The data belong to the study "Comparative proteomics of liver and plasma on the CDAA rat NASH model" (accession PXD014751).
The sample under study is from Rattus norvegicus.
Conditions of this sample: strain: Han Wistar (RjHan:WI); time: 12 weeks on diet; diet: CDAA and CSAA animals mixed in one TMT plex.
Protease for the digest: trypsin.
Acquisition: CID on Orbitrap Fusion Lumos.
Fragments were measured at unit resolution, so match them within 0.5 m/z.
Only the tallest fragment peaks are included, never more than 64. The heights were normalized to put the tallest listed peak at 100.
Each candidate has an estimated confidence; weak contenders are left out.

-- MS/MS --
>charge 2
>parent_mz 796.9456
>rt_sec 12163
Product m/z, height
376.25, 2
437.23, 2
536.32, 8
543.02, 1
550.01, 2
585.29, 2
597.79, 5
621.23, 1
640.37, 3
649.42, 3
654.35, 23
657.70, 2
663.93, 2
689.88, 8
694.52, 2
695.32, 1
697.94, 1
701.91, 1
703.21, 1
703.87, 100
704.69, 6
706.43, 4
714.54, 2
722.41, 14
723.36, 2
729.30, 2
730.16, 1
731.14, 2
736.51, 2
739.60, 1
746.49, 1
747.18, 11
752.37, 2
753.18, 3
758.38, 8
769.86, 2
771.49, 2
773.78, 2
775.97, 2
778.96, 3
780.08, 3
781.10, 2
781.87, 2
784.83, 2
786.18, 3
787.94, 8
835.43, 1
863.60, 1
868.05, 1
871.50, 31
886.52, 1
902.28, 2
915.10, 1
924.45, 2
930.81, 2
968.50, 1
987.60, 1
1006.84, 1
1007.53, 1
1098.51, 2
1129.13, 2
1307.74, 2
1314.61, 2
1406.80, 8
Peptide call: [TMT6plex]-DYLHLPPEIVPA
Probability correct: 0.99
Next best: none close
Modified residues: a TMT 6/10/11-plex tag on the N-terminus | Elemental formula: C73[13C]4H118N15[15N]O20 | Theoretical neutral mass: 1591.8813 Da | Precursor error: -2.9 ppm | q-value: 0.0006 | Peptide ends: one end was not made by the enzyme
Fragment assignments: b8^2+ = 597.79, b9^2+ = 654.35, b10^2+ = 703.87, y7 = 722.41, y7 isotope = 723.36, b4 = 758.38, p-H2O^2+ = 787.94, b5 = 871.50, b9 = 1307.74, b10 = 1406.80